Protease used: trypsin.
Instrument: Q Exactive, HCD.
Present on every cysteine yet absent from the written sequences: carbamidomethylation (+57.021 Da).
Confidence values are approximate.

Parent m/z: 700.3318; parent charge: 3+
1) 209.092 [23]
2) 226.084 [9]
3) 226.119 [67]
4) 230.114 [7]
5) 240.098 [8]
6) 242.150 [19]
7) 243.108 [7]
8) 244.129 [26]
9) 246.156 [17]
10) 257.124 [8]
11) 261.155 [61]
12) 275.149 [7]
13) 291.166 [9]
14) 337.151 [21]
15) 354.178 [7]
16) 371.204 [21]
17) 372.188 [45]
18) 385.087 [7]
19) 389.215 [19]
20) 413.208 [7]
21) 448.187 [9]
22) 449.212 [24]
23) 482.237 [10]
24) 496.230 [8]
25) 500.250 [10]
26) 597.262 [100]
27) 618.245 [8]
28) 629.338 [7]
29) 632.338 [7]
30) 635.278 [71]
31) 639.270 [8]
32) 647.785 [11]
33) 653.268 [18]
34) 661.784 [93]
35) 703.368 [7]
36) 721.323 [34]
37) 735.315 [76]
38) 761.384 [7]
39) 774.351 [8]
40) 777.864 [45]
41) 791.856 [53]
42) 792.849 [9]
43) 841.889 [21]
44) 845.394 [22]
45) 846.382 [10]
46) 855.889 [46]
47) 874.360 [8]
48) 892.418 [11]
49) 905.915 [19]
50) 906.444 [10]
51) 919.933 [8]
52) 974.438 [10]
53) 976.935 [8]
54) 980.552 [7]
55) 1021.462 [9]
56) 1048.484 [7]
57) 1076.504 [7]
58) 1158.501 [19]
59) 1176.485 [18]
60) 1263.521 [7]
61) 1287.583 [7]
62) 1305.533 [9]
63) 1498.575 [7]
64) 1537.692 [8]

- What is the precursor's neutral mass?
  2097.974 Da = 3 × (m/z − 1.00728).

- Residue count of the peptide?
  Peptide length = 17 residues.

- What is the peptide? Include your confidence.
  1. RYEADRAESDEFLQQNK - 99%

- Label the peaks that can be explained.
  261.155	y2
389.215	y3
449.212	b3
635.278	b5
496.230	b8^2
597.262	b10^2
661.784	b11^2
735.315	b12^2
791.856	b13^2
855.889	b14^2
919.933	b15^2
976.935	b16^2
244.129	y2-NH3
371.204	y3-H2O
372.188	y3-NH3
500.250	y4-NH3
618.245	b5-NH3
774.351	b6-NH3
845.394	b7-NH3
974.438	b8-NH3
1176.485	b10-NH3
1305.533	b11-NH3
653.268	b11-NH3^2
242.150	LQ internal
243.108	QN internal
257.124	QQ internal

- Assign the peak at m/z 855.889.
  The peak at m/z 855.889 is b14^2: the first 14 residues (RYEADRAESDEFLQ), charge 2+.

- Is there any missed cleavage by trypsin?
  missed=2; after R1 and R6.

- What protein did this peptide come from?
  Paraflagellar rod protein-like protein (LMXM_27_1850, E9AZ87), residues 295 to 311.